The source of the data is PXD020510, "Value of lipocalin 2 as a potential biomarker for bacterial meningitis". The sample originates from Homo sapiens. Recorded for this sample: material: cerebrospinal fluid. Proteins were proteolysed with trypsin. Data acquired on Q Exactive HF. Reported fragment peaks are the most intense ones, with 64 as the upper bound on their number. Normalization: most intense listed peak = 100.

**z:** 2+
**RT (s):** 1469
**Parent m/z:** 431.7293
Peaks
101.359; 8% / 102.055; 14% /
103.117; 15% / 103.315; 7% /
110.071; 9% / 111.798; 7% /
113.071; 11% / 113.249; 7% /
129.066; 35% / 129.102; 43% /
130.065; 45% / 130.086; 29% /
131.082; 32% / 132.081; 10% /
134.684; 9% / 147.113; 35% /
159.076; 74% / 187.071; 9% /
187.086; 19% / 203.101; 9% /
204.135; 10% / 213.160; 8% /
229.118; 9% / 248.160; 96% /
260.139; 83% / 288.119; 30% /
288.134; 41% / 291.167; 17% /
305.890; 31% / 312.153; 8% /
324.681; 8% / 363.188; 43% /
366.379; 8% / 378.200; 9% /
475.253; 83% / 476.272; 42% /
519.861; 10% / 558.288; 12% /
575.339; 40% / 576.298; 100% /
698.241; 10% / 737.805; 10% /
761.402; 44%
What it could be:
1. TGEVLDTK (99%)
PTMs: none | Elemental formula: C36H63N9O15 | Calculated monoisotopic mass: 861.4444 Da | Precursor error: -0.4 ppm | Bonds covered: 7 of 7 | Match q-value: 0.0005 | From protein: Protein FAM3C (FAM3C, Q92520) | Position in protein: 113-120 | Residues the ladder does not order: none
Fragment matches: 102.055 = imm E | 129.102 = y1-H2O | 130.086 = y1-NH3 | 131.082 = a2 | 147.113 = y1 | 159.076 = b2 | 248.160 = y2 | 288.119 = b3 | 363.188 = y3 | 476.272 = y4 | 575.339 = y5 | 761.402 = y7